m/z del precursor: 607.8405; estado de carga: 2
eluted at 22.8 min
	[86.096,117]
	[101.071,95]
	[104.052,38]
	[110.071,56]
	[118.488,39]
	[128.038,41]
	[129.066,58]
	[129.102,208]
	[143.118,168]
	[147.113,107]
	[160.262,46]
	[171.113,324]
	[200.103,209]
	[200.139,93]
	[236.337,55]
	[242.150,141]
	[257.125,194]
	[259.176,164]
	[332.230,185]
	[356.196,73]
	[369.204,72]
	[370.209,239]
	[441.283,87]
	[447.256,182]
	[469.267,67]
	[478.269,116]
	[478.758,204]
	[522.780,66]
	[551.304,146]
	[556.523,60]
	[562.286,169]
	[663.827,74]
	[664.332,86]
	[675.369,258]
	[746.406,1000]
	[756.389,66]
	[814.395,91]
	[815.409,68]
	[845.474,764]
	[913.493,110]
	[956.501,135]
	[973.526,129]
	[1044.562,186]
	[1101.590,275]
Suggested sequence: LGAQVALDDGKK
Chance of being right: 99%
Molecular formula: C52H91N15O18; Mass error: -0.2 ppm; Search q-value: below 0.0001; Protein: RSC6/BAF60A-like with A SWIB domain, related protein (TGME49_248120, S8G9L3); Residues: 207-218; Protein's organism: Toxoplasma gondii; Stretches of unproven order: G10-K11
Fragment ions: 746.41 -> y7+, 845.47 -> y8+, 171.11 -> b2+, 1101.59 -> y11+, 675.37 -> y6+, 370.21 -> b4+, 200.10 -> int(AQ), 129.10 -> y1-H2O+, 478.76 -> y9-NH3++, 257.13 -> int(GAQ), 1044.56 -> y10+, 332.23 -> y3+, 447.26 -> y4+, 562.29 -> y5+, 143.12 -> a2+, 551.30 -> y11++, 242.15 -> b3+, 956.50 -> y9-NH3+, 973.53 -> y9+, 86.10 -> immonium L/I, 478.27 -> y9-H2O++, 147.11 -> y1+, 101.07 -> immonium Q, 356.20 -> int(GAQV), 129.07 -> int(GA)

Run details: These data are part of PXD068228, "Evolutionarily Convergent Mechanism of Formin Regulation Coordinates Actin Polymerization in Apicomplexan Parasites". Species sampled: Toxoplasma gondii ME49. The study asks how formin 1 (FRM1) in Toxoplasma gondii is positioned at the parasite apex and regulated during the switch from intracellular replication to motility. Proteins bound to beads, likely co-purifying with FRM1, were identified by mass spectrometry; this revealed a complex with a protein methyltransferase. Sample details: strain: ME49; extract: in-gel tryptic digest. The digestion used trypsin. The peptides were measured on Orbitrap Eclipse.